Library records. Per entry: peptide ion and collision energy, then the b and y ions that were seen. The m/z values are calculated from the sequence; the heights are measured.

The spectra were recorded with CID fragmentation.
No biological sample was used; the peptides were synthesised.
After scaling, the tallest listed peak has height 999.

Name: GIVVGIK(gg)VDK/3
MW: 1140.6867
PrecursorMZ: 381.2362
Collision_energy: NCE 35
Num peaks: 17
147.11 10 y1
171.11 260 b2
262.14 40 y2
270.18 110 b3
302.18 90 y4 2+
358.72 50 y5 2+
361.21 60 y3
369.25 70 b4
387.23 150 y6 2+
391.25 20 b7 2+
426.27 20 b5
436.76 529 y7 2+
486.30 999 y8 2+
498.30 20 b9 2+
539.36 20 b6
603.35 50 y4
773.45 110 y6

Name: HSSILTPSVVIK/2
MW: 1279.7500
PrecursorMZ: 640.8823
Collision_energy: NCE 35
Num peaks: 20
225.10 290 b2
260.20 70 y2
312.13 50 b3
359.27 70 y3
425.21 140 b4
458.33 10 y4
461.75 30 b9 2+
511.29 60 b10 2+
538.30 230 b5
545.37 10 y5
567.83 20 b11 2+
743.47 430 y7
823.43 20 b8
856.55 599 y8
922.50 120 b9
969.63 290 y9
1021.57 250 b10
1056.67 999 y10
1134.65 130 b11
1143.70 400 y11

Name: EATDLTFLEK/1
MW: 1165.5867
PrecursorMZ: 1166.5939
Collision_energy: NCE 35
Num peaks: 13
389.24 110 y3
417.16 20 b4
530.25 110 b5
536.31 549 y4
631.29 150 b6
637.36 470 y5
750.44 999 y6
778.36 230 b7
865.47 170 y7
891.45 290 b8
966.51 200 y8
1020.49 270 b9
1037.55 250 y9

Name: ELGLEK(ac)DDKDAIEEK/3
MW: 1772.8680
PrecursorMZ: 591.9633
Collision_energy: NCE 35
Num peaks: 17
243.13 20 b2
276.16 20 y2
300.16 20 b3
405.20 50 y3
416.72 30 y7 2+
474.24 50 y8 2+
518.28 120 y4
531.75 90 y9 2+
535.77 20 b9 2+
616.80 330 y10 2+
628.80 20 b11 2+
681.33 999 y11 2+
704.35 100 y6
737.87 40 y12 2+
749.87 10 b13 2+
766.38 290 y13 2+
822.92 10 y14 2+

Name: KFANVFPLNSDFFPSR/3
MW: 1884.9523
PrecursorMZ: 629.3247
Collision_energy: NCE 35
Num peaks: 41
253.64 20 y4 2+
262.15 31 y2
276.17 20 b2
327.17 61 y5 2+
347.21 20 b3
354.20 102 b6 2+
359.20 907 y3
402.72 194 b7 2+
428.20 102 y7 2+
459.27 112 b8 2+
461.25 31 b4
485.22 357 y8 2+
506.27 999 y4
516.29 214 b9 2+
541.77 51 y9 2+
559.80 306 b10 2+
560.32 897 b5
590.29 612 y10 2+
617.32 734 b11 2+
653.34 846 y5
663.83 591 y11 2+
690.85 510 b12 2+
707.39 968 b6
713.36 41 y12 2+
764.39 764 b13 2+
768.37 449 y6
770.38 41 y13 2+
804.44 41 b7
805.90 61 y14 2+
812.91 71 b14 2+
855.40 408 y7
856.43 194 b15 2+
879.44 51 y15 2+
917.52 377 b8
969.44 296 y8
1031.57 133 b9
1082.53 41 y9
1118.60 20 b10
1179.58 51 y10
1233.63 51 b11
1380.69 10 b12

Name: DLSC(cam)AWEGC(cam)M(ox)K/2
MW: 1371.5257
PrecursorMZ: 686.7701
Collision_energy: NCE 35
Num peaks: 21
229.12 80 b2
294.15 80 y2
316.15 60 b3
413.66 40 y6 2+
454.18 140 y3
476.18 50 b4
511.20 959 y4
529.20 260 y8 2+
547.22 290 b5
572.71 999 y9 2+
629.26 70 y10 2+
640.24 689 y5
733.30 270 b6
826.32 779 y6
862.34 420 b7
897.36 420 y7
919.36 80 b8
1057.39 240 y8
1079.39 70 b9
1144.42 180 y9
1226.43 100 b10

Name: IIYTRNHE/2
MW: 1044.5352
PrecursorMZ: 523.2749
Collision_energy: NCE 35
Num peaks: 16
227.18 190 b2
285.12 40 y2
324.20 40 b5 2+
390.24 20 b3
399.16 20 y3
410.19 669 y6 2+
449.75 380 b7 2+
466.73 320 y7 2+
491.29 110 b4
555.26 60 y4
647.39 30 b5
656.31 220 y5
761.43 70 b6
819.37 999 y6
898.49 50 b7
932.46 30 y7

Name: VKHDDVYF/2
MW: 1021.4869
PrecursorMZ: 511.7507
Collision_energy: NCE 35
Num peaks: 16
166.09 170 y1
228.17 40 b2
329.15 300 y2
347.68 30 b6 2+
365.23 40 b3
398.17 40 y6 2+
428.22 50 y3
429.21 999 b7 2+
462.22 50 y7 2+
480.26 430 b4
543.24 10 y4
595.28 80 b5
694.35 290 b6
795.33 90 y6
857.42 380 b7
923.43 10 y7

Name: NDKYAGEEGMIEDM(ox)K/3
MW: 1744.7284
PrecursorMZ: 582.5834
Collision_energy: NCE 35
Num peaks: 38
230.08 20 b2
261.12 30 b4 2+
269.61 10 y4 2+
294.15 120 y2
296.64 20 b5 2+
325.15 20 b6 2+
326.15 240 y5 2+
358.17 150 b3
389.67 40 b7 2+
391.67 130 y6 2+
409.18 230 y3
420.19 150 y7 2+
454.19 160 b8 2+
482.70 190 b9 2+
484.71 150 y8 2+
521.24 150 b4
538.22 999 y4
548.22 609 b10 2+
549.23 120 y9 2+
592.27 80 b5
604.77 290 b11 2+
613.26 100 y11 2+
649.29 50 b6
651.30 879 y5
669.29 240 b12 2+
694.79 170 y12 2+
726.80 80 b13 2+
758.84 60 y13 2+
778.34 160 b7
782.34 160 y6
800.32 80 b14 2+
816.35 50 y14 2+
839.36 180 y7
907.38 160 b8
964.40 140 b9
968.41 40 y8
1095.44 180 b10
1097.45 20 y9

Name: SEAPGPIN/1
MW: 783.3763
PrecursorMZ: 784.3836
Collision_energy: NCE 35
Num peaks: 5
343.20 30 y3
400.22 20 y4
497.27 999 y5
568.31 190 y6
652.33 150 b7

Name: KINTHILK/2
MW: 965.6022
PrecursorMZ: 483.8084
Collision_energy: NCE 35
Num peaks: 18
147.11 140 y1
242.19 120 b2
260.20 330 y2
297.67 20 b5 2+
354.21 130 b6 2+
356.23 40 b3
363.22 70 y6 2+
373.28 90 y3
410.76 220 b7 2+
419.76 320 y7 2+
457.28 70 b4
510.34 70 y4
594.34 190 b5
611.39 130 y5
707.42 589 b6
725.43 919 y6
820.50 999 b7
838.51 969 y7

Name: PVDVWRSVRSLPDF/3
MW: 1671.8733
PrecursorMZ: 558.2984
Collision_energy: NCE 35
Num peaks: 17
166.09 31 y1
197.13 41 b2
312.16 31 b3
377.21 10 b6 2+
378.17 51 y3
411.22 10 b4
491.25 10 y4
548.31 21 b9 2+
591.82 21 b10 2+
631.84 93 y10 2+
648.36 155 b11 2+
681.37 185 y11 2+
738.88 999 y12 2+
753.40 21 b6
754.40 566 b13 2+
788.42 556 y13 2+
920.48 10 y8